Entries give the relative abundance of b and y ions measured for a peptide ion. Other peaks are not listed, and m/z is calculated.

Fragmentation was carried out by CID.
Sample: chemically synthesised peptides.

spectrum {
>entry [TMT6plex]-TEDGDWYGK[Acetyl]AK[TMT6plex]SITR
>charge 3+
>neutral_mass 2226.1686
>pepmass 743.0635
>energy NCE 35
• 276.167,0.010 [y2]
• 331.218,0.030 [b1]
• 389.251,0.020 [y3]
• 417.274,0.010 [y5++]
• 452.793,0.030 [y6++]
• 460.260,0.090 [b2]
• 476.283,0.060 [y4]
• 537.845,0.040 [y7++]
• 566.356,0.120 [y8++]
• 575.287,0.580 [b3]
• 632.309,0.060 [b4]
• 647.888,0.110 [y9++]
• 662.306,0.010 [b9++]
• 747.336,0.210 [b5]
• 798.441,0.080 [y11++]
• 826.952,1.000 [y12++]
• 833.541,0.060 [y5]
• 876.454,0.180 [b11++]
• 884.465,0.160 [y13++]
• 904.578,0.090 [y6]
• 919.970,0.080 [b12++]
• 933.415,0.110 [b6]
• 948.986,0.120 [y14++]
• 976.512,0.090 [b13++]
• 1027.036,0.280 [b14++]
• 1074.683,0.020 [y7]
• 1096.479,0.050 [b7]
• 1131.705,0.130 [y8]
• 1153.500,0.020 [b8]
• 1294.768,0.030 [y9]
• 1323.605,0.080 [b9]
• 1394.643,0.010 [b10]
• 1480.847,0.020 [y10]
}

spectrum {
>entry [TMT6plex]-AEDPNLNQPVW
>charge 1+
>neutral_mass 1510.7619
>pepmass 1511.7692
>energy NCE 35
• 430.250,0.020 [b2]
• 545.277,0.480 [b3]
• 756.373,0.100 [b5]
• 869.457,0.160 [b6]
• 870.447,0.010 [y7]
• 967.500,0.330 [y8]
• 983.500,0.290 [b7]
• 1082.526,0.020 [y9]
• 1111.558,1.000 [b8]
• 1208.611,0.070 [b9]
• 1307.679,0.610 [b10]
}

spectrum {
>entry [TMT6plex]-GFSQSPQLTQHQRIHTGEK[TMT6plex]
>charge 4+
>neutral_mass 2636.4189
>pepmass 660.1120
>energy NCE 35
• 287.192,0.020 [b1]
• 332.197,0.010 [y4++]
• 376.276,0.170 [y1]
• 399.902,0.020 [y8+++]
• 400.727,0.050 [y5++]
• 434.260,0.100 [b2]
• 445.588,0.100 [y9+++]
• 457.269,0.030 [y6++]
• 488.274,0.040 [y10+++]
• 505.318,0.090 [y2]
• 521.292,0.100 [b3]
• 521.957,0.130 [y11+++]
• 535.319,0.170 [y7++]
• 559.651,0.090 [y12+++]
• 562.340,0.320 [y3]
• 575.639,0.210 [b13+++]
• 599.349,0.240 [y8++]
• 602.338,0.060 [y13+++]
• 613.334,0.110 [b14+++]
• 634.688,0.350 [y14+++]
• 649.351,0.460 [b4]
• 663.387,0.140 [y4]
• 667.878,0.490 [y9++]
• 692.703,0.120 [b16+++]
• 706.385,0.070 [y16+++]
• 711.710,0.040 [b17+++]
• 720.875,0.090 [b11++]
• 731.907,0.420 [y10++]
• 735.396,0.070 [y17+++]
• 736.383,0.910 [b5]
• 754.724,0.040 [b18+++]
• 782.431,1.000 [y11++]
• 784.905,0.080 [b12++]
• 800.446,0.120 [y5]
• 833.435,0.040 [b6]
• 838.973,0.550 [y12++]
• 862.955,0.150 [b13++]
• 903.003,0.210 [y13++]
• 913.530,0.060 [y6]
• 919.497,0.190 [b14++]
• 951.529,0.340 [y14++]
• 961.494,0.250 [b7]
• 988.027,0.070 [b15++]
• 995.045,0.030 [y15++]
• 1059.074,0.010 [y16++]
• 1074.578,0.060 [b8]
• 1102.590,0.010 [y17++]
• 1175.626,0.030 [b9]
• 1303.684,0.030 [b10]
}

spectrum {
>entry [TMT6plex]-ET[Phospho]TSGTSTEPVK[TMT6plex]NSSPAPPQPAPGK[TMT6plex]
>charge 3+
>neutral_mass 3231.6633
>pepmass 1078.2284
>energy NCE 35
• 359.213,0.040 [b1]
• 376.276,0.060 [y1]
• 433.297,0.020 [y2]
• 510.806,0.310 [y8++]
• 530.350,0.470 [y3]
• 540.227,0.050 [b2]
• 546.324,0.010 [y9++]
• 594.851,0.050 [y10++]
• 601.387,0.030 [y4]
• 638.367,0.030 [y11++]
• 641.274,0.010 [b3]
• 698.440,0.540 [y5]
• 728.307,0.030 [b4]
• 738.904,0.010 [y13++]
• 785.328,0.030 [b5]
• 826.498,0.030 [y6]
• 878.942,0.100 [b12++]
• 886.376,0.070 [b6]
• 917.533,0.160 [y14++]
• 923.551,0.120 [y7]
• 935.964,0.060 [b13++]
• 967.067,0.030 [y15++]
• 973.408,0.130 [b7]
• 979.480,0.060 [b14++]
• 1015.594,0.560 [y16++]
• 1020.604,1.000 [y8]
• 1022.996,0.220 [b15++]
• 1080.115,0.010 [y17++]
• 1091.641,0.030 [y9]
• 1107.041,0.360 [b17++]
• 1130.639,0.080 [y18++]
• 1155.567,0.050 [b18++]
• 1174.155,0.080 [y19++]
• 1188.694,0.240 [y10]
• 1203.498,0.100 [b9]
• 1204.093,0.040 [b19++]
• 1224.679,0.070 [y20++]
• 1253.189,0.090 [y21++]
• 1268.123,0.140 [b20++]
• 1275.726,0.080 [y11]
• 1296.705,0.180 [y22++]
• 1300.551,0.010 [b10]
• 1316.649,0.030 [b21++]
• 1347.229,0.640 [y23++]
• 1352.168,0.190 [b22++]
• 1362.758,0.050 [y12]
• 1399.619,0.030 [b11]
• 1437.736,0.020 [y24++]
• 1476.801,0.040 [y13]
• 1756.877,0.010 [b12]
}

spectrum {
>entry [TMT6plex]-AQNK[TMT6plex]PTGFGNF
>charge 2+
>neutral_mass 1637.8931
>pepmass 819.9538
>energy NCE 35
• 301.207,0.030 [b1]
• 429.266,0.030 [b2]
• 499.313,0.020 [b5++]
• 541.241,0.010 [y5]
• 543.309,0.050 [b3]
• 549.837,0.120 [b6++]
• 578.348,0.120 [b7++]
• 651.882,0.200 [b8++]
• 680.393,0.130 [b9++]
• 737.414,1.000 [b10++]
• 739.341,0.190 [y7]
• 900.567,0.240 [b4]
• 1096.599,0.050 [y8]
• 1098.667,0.030 [b6]
• 1155.689,0.020 [b7]
• 1210.642,0.050 [y9]
• 1338.700,0.050 [y10]
}

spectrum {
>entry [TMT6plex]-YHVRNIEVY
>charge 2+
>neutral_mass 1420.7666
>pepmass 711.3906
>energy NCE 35
• 281.150,0.030 [y2]
• 393.234,0.080 [b1]
• 397.214,0.030 [y6++]
• 410.192,0.020 [y3]
• 450.256,0.100 [b5++]
• 506.798,0.070 [b6++]
• 515.277,0.010 [y8++]
• 530.292,0.200 [b2]
• 571.319,1.000 [b7++]
• 620.854,0.310 [b8++]
• 629.361,0.220 [b3]
• 785.462,0.020 [b4]
• 793.420,0.050 [y6]
• 892.489,0.040 [y7]
• 1012.589,0.020 [b6]
• 1029.548,0.110 [y8]
• 1141.632,0.050 [b7]
• 1240.700,0.010 [b8]
}

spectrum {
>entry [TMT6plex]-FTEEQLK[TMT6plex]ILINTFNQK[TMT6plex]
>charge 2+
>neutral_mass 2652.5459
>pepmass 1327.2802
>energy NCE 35
• 376.276,0.060 [y1]
• 377.239,0.020 [b1]
• 478.286,0.030 [b2]
• 504.334,0.090 [y2]
• 607.329,0.110 [b3]
• 618.377,0.220 [y3]
• 724.432,0.050 [b8++]
• 736.371,0.160 [b4]
• 765.446,0.140 [y4]
• 780.974,0.040 [b9++]
• 837.516,0.070 [b10++]
• 839.027,0.090 [y10++]
• 864.430,0.350 [b5]
• 866.493,0.230 [y5]
• 894.537,0.090 [b11++]
• 895.569,0.140 [y11++]
• 945.061,0.050 [b12++]
• 959.598,0.330 [y12++]
• 977.514,0.360 [b6]
• 980.536,1.000 [y6]
• 1018.595,0.070 [b13++]
• 1024.119,0.170 [y13++]
• 1075.617,0.060 [b14++]
• 1088.641,0.110 [y14++]
• 1093.620,0.660 [y7]
• 1139.165,0.260 [y15++]
• 1139.646,0.370 [b15++]
• 1206.704,0.960 [y8]
• 1319.788,0.120 [y9]
• 1334.772,0.580 [b7]
• 1447.856,0.930 [b8]
• 1560.940,0.920 [b9]
• 1674.024,0.890 [b10]
• 1677.046,0.480 [y10]
• 1788.067,0.300 [b11]
• 1790.130,0.200 [y11]
• 1889.115,0.090 [b12]
• 1918.189,0.150 [y12]
}

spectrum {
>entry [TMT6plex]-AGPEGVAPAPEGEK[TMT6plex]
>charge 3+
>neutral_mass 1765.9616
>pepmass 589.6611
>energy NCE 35
• 358.229,0.010 [b2]
• 376.276,0.130 [y1]
• 394.721,0.580 [y5++]
• 430.240,0.010 [y6++]
• 455.282,0.150 [b3]
• 478.766,1.000 [y7++]
• 505.318,0.070 [y2]
• 514.285,0.220 [y8++]
• 562.340,0.190 [y3]
• 563.819,0.150 [y9++]
• 641.346,0.110 [b5]
• 656.851,0.010 [y11++]
• 691.382,0.040 [y4]
• 705.377,0.020 [y12++]
• 733.888,0.170 [y13++]
• 740.414,0.200 [b6]
• 788.435,0.300 [y5]
• 811.451,0.510 [b7]
• 859.472,0.020 [y6]
• 956.525,0.200 [y7]
• 979.541,0.220 [b9]
}

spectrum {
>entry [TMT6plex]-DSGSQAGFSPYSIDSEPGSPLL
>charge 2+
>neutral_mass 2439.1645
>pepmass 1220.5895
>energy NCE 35
• 342.239,0.020 [y3]
• 345.197,0.030 [b1]
• 429.271,0.020 [y4]
• 432.229,0.010 [b2]
• 489.251,0.010 [b3]
• 576.283,0.030 [b4]
• 583.345,0.890 [y6]
• 704.341,0.080 [b5]
• 712.388,0.040 [y7]
• 775.378,0.140 [b6]
• 799.420,0.060 [y8]
• 832.400,0.060 [b7]
• 914.447,0.160 [y9]
• 979.468,0.680 [b8]
• 1027.531,0.060 [y10]
• 1066.500,0.410 [b9]
• 1114.563,0.180 [y11]
• 1163.553,0.090 [b10]
• 1277.626,0.010 [y12]
• 1326.616,0.250 [b11]
• 1374.679,0.330 [y13]
• 1413.648,0.040 [b12]
• 1461.711,0.430 [y14]
• 1526.732,0.300 [b13]
• 1608.779,0.030 [y15]
• 1641.759,0.080 [b14]
• 1665.801,0.070 [y16]
• 1728.791,0.060 [b15]
• 1736.838,0.050 [y17]
• 1857.834,1.000 [b16]
• 1864.896,0.010 [y18]
}

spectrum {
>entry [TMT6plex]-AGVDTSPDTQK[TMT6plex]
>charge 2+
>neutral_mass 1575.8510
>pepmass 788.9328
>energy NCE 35
• 301.207,0.060 [b1]
• 358.229,0.120 [b2]
• 376.276,0.210 [y1]
• 452.750,0.010 [y6++]
• 457.297,0.180 [b3]
• 503.274,0.030 [y7++]
• 504.334,0.050 [y2]
• 560.788,0.020 [y8++]
• 572.324,1.000 [b4]
• 605.382,0.900 [y3]
• 610.322,0.030 [y9++]
• 638.833,0.040 [y10++]
• 673.372,0.150 [b5]
• 720.409,0.050 [y4]
• 760.404,0.400 [b6]
• 817.462,0.330 [y5]
• 857.457,0.020 [b7]
• 904.494,0.150 [y6]
• 972.484,0.640 [b8]
• 1005.541,0.770 [y7]
• 1073.531,0.030 [b9]
• 1120.568,0.190 [y8]
• 1201.590,0.080 [b10]
• 1219.637,0.080 [y9]
• 1276.658,0.100 [y10]
}

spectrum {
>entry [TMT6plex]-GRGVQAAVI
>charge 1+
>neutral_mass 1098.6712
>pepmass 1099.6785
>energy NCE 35
• 443.293,0.261 [b2]
• 500.314,0.046 [b3]
• 501.303,0.031 [y5]
• 599.383,0.154 [b4]
• 600.372,0.046 [y6]
• 727.441,0.246 [b5]
• 798.478,0.154 [b6]
• 813.494,0.123 [y8]
• 869.515,0.369 [b7]
• 968.584,1.000 [b8]
}

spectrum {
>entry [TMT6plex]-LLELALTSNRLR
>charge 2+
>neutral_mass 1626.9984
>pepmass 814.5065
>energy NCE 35
• 288.203,0.082 [y2]
• 343.254,0.286 [b1]
• 444.304,0.041 [y3]
• 456.338,0.286 [b2]
• 465.778,0.082 [y8++]
• 522.320,0.082 [y9++]
• 558.347,0.102 [y4]
• 585.381,1.000 [b3]
• 586.841,0.306 [y10++]
• 643.383,0.082 [y11++]
• 645.379,0.122 [y5]
• 670.909,0.551 [b10++]
• 698.465,0.408 [b4]
• 727.451,0.653 [b11++]
• 746.427,0.224 [y6]
• 769.502,0.510 [b5]
• 859.511,0.184 [y7]
• 882.586,0.388 [b6]
• 930.548,0.306 [y8]
• 983.634,0.184 [b7]
• 1043.632,0.388 [y9]
• 1070.666,0.041 [b8]
• 1172.675,0.163 [y10]
• 1184.709,0.122 [b9]
• 1285.759,0.143 [y11]
• 1340.810,0.122 [b10]
• 1453.894,0.367 [b11]
}